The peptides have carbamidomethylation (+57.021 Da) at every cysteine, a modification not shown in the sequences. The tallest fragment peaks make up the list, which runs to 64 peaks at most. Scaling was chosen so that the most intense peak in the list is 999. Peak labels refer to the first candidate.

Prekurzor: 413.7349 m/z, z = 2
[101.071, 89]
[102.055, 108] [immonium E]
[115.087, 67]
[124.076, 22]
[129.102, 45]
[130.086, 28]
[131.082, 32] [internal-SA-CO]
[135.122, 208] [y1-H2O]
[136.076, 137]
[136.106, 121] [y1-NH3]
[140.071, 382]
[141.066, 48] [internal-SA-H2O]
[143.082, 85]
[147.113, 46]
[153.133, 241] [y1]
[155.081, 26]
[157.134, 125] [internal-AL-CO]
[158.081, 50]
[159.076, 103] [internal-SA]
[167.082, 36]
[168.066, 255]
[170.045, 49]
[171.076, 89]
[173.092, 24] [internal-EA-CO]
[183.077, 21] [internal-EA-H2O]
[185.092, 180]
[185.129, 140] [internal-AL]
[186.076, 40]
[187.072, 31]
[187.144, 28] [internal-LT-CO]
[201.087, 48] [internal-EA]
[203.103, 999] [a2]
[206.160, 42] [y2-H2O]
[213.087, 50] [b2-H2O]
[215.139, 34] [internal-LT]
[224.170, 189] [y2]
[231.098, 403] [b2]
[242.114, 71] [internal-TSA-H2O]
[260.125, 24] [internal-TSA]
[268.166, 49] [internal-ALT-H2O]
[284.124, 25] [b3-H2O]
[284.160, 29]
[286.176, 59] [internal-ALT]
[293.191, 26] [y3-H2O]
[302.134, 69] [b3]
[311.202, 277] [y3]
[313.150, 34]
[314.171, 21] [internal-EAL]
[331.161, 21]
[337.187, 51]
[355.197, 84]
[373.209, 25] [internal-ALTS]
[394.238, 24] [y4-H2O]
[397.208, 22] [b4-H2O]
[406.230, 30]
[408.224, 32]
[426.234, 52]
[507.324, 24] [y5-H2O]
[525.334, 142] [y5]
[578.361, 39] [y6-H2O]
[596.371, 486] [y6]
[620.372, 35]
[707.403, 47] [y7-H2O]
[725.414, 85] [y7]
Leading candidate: TEALTSAK[+6.0201] (prob. 99%)
Chemical formula: C28[13C]6H61N9O14; Intensity explained: 69%; Neutral mass: 825.455 Da; Residues whose order the peaks leave open: L4-T5

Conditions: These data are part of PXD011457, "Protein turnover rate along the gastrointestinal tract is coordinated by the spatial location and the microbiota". Source organism: Mus musculus. The study measures protein turnover and expression of intestinal epithelial cell proteins in mice by in vivo stable isotope labelling over time. Five intestinal segments are compared, and germ-free mice are compared with conventionally raised mice. Experimental condition: treatment: germ-free. Digestion: trypsin. Peptide fragmentation: HCD.